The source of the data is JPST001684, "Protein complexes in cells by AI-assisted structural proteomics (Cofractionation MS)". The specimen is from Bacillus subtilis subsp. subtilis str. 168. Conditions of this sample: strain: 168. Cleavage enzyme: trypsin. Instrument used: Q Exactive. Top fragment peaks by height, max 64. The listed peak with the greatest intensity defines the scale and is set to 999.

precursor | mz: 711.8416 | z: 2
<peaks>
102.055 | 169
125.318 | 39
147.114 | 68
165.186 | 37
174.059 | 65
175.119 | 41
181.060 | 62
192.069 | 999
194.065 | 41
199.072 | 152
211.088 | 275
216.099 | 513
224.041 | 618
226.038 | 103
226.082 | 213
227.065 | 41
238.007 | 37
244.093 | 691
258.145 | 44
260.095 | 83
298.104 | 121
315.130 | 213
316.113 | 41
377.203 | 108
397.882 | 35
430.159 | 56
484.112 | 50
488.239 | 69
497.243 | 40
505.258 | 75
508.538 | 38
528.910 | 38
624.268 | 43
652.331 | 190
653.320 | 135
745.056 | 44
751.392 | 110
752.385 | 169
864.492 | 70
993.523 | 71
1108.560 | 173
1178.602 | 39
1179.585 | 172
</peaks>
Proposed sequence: NEADQ[+0.9840]LVFQTEK
How sure: 98%
PTMs: deamidation on Q5
Elemental formula: C61H95N15O24
Calculated mass: 1421.6674 Da
Error: +0.8 ppm
Matched intensity: 50%
From protein: Chaperone protein DnaK (dnaK, P17820)
Precursor neutral mass: 1421.669 Da
Residues whose order the peaks leave open: N1-E2, T10-E11
Peak annotations: imm E (102.055) | y1 (147.114) | a2 (216.099) | b2-H2O (226.082) | b2-NH3 (227.065) | b2 (244.093) | y2-H2O (258.145) | b3-NH3 (298.104) | b3 (315.130) | internal-EAD (316.113) | y3 (377.203) | b4 (430.159) | y4-NH3 (488.239) | y4 (505.258) | y5 (652.331) | y6 (751.392) | y7 (864.492) | y8 (993.523) | y9 (1108.560) | y10 (1179.585)